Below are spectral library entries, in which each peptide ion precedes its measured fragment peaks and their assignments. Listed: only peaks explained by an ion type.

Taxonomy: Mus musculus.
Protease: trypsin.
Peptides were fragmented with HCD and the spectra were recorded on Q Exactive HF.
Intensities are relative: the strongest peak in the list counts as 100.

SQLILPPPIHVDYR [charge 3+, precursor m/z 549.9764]
136.0755   22 [imm Y]; 158.0931   7 [y1-NH3]; 175.1185   40 [y1]; 199.0703   10 [b2-NH3]; 216.0972   100 [b2]; 311.1705   3 [b3-H2O]; 312.1562   6 [b3-NH3]; 329.1805   40 [b3]; 338.1805   83 [y2]; 345.1703   10 [y5++]
442.2699   5 [b4]; 450.2400   13 [y7++]; 498.7647   42 [y8++]; 547.2932   23 [y9++]; 562.2934   4 [int(PIHVD)]; 659.3499   23 [int(PPIHVD)]; 689.3326   12 [y5]; 802.4239   3 [y6]; 899.4715   37 [y7]; 996.5254   35 [y8]
1093.5760   18 [y9]
Estimated probability: 99%